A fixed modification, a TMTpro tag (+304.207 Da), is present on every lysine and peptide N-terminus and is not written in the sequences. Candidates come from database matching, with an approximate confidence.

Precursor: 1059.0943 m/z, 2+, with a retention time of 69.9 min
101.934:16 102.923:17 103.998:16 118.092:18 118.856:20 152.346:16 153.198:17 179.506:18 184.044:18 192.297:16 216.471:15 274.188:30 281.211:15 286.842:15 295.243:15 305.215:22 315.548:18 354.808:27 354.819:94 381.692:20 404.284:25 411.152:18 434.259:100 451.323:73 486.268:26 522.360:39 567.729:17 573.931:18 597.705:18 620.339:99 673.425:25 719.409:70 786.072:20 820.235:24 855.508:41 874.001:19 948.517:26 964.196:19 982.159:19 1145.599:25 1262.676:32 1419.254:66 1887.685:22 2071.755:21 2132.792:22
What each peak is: 451.32: y(1), 522.36: y(2), 855.51: y(4), 434.26: b(1), 620.34: b(2), 719.41: b(3), 948.52: b(5), 1262.68: b(9), 1145.60: b(8)-H2O, 305.22: cleaved tag
Possible identities:
- EWVTQASGVWFAK - 99%
Chemical formula: C88[13C]14H151N19[15N]4O25
Calculated mass: 2116.1603 Da
Matched intensity: 40%
Protein match: Carboxypeptidase A1 (Cpa1, Q7TPZ8)
Residues: 182-194
Taxon: Mus musculus
Observed mass: 2116.174 Da
Order not shown by the fragments: T4-Q5, A6-V9, W10-F11

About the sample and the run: Derived from Mus musculus. enzyme=trypsin. Instrument = Q Exactive HF; fragmentation = HCD.